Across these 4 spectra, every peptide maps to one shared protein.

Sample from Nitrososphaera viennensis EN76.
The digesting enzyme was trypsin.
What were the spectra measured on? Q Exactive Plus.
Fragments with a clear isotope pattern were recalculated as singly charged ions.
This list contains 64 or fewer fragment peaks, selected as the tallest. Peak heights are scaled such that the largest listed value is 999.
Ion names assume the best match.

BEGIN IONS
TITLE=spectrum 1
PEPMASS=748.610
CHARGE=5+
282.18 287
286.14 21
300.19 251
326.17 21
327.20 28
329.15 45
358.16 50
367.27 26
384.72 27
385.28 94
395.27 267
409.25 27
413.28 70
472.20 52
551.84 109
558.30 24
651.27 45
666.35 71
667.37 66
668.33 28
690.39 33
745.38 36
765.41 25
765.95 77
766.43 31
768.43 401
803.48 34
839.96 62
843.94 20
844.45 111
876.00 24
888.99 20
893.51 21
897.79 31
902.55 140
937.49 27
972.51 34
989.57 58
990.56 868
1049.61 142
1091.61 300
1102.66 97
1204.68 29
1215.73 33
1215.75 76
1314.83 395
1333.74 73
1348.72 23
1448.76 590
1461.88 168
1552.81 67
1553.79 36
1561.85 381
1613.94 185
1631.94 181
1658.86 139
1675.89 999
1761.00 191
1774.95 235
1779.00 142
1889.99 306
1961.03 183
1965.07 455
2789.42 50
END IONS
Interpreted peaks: y14 = 1675.89, y8 = 990.56, y12 = 1448.76, b18 = 1965.07, b12 = 1314.83, y13 = 1561.85, y16 = 1889.99, y9 = 1091.61, b3-18 = 282.18, b4-18 = 395.27, b3 = 300.19, y15 = 1774.95, b16-18 = 1761.00, y17 = 1961.03, b15-18 = 1631.94, b13 = 1461.88, b16 = 1779.00, y14-17 = 1658.86, b10^2+ = 551.84, b10 = 1102.66, a4 = 385.28, b14-18^2+ = 765.95, b11 = 1215.75, y11 = 1333.74, y5 = 666.35, b4 = 413.28, y11^2+ = 667.37, b9 = 989.57, int(NLDE) = 472.20, int(LDE) = 358.16, int(DVN) = 329.15, int(PKVQEY) = 745.38, int(PVKDHI) = 690.39, int(VNL) = 327.20, y3 = 409.25, y6 = 765.41, int(ADV) = 286.14, y7 = 893.51
Leading candidate: LVSIPVKDHILVFSTEADVNLDELTPKVQEYVK, 99%

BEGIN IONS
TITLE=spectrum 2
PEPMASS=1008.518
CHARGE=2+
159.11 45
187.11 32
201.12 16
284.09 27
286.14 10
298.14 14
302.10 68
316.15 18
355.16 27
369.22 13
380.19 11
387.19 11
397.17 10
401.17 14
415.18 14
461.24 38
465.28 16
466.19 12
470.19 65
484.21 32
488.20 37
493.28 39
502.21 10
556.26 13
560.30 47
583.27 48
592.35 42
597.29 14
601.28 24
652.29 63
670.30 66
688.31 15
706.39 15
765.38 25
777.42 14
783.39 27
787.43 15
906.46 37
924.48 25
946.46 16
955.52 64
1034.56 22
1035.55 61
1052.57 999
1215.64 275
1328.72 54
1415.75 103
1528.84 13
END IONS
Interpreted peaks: y10 = 1052.57, y11 = 1215.64, y13 = 1415.75, int(EGD) = 302.10, b7-18 = 670.30, b5-18 = 470.19, y9 = 955.52, y10-17 = 1035.55, y12 = 1328.72, b6-18 = 583.27, y5 = 560.30, a2 = 159.11, int(PPANIV) = 592.35, int(PPANI) = 493.28, y4 = 461.24, y17-18^2+ = 906.46, b5 = 488.20, b2 = 187.11, b4-18 = 355.16, int(EGD-18) = 284.09, b8-18 = 783.39, b6 = 601.28, y10-18 = 1034.56, b3 = 316.15, int(LS) = 201.12, b9-18 = 946.46, y7 = 787.43, b7 = 688.31, b3-18 = 298.14, int(VEGD) = 401.17, int(EGDL) = 415.18, y14 = 1528.84, int(PPAN) = 380.19, int(VEG) = 286.14
Leading candidate: SVEGDLSLYPPANIVNAEK, 99%

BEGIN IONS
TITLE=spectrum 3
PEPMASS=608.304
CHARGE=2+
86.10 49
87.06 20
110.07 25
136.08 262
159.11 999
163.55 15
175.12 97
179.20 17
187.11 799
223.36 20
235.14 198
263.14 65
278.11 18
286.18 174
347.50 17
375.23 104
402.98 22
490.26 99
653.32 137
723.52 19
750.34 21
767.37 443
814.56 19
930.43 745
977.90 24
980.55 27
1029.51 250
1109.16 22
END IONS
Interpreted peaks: a2 = 159.11, b2 = 187.11, y7 = 930.43, y6 = 767.37, imm. Y = 136.08, y8 = 1029.51, int(VY-28) = 235.14, b3 = 286.18, y5 = 653.32, y3 = 375.23, y4 = 490.26, y1 = 175.12, int(VY) = 263.14, y6-17 = 750.34, imm. N = 87.06, int(YN) = 278.11
Leading candidate: SVVYNYDTVR, 99%

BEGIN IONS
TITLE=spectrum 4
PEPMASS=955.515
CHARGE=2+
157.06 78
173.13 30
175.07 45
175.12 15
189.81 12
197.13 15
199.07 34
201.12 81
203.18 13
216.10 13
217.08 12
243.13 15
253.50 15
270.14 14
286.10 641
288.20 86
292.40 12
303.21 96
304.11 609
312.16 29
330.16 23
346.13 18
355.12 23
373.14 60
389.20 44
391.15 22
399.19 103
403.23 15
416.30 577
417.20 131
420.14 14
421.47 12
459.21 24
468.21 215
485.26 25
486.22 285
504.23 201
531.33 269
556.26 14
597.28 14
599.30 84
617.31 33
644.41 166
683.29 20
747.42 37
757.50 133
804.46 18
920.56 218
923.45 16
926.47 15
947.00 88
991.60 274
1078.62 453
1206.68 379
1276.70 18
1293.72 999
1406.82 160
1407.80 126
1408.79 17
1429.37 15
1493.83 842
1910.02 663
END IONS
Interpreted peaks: y11 = 1293.72, y13 = 1493.83, precursor = 1910.02, b3-18 = 286.10, b3 = 304.11, y3 = 416.30, y9 = 1078.62, y10 = 1206.68, b5-18 = 486.22, y8 = 991.60, y4 = 531.33, y7 = 920.56, b5 = 504.23, y5 = 644.41, y12 = 1406.82, y6 = 757.50, b4 = 417.20, b4-18 = 399.19, y2 = 303.21, precursor-17^2+ = 947.00, b6-18 = 599.30, int(IS) = 201.12, b2-18 = 157.06, b2 = 175.07, a4 = 389.20, y13^2+ = 747.42, int(SE-18) = 199.07, b6 = 617.31, int(IS-28) = 173.13, int(SEI-18) = 312.16, int(SEI) = 330.16, y11-17 = 1276.70, int(EI) = 243.13, int(SQ) = 216.10, int(SE) = 217.08
Leading candidate: SSEISLSQSAYIIDLRK, 99%

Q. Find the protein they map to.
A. Uncharacterized protein (NVIE_025170, A0A060HTJ9).

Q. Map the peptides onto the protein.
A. SSEISLSQSAYIIDLRK (46-62), SVVYNYDTVR (73-82), LVSIPVKDHILVFSTEADVNLDELTPKVQEYVK (83-115), SVEGDLSLYPPANIVNAEK (116-134).

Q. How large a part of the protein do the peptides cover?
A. 79 of 174 residues covered (45%).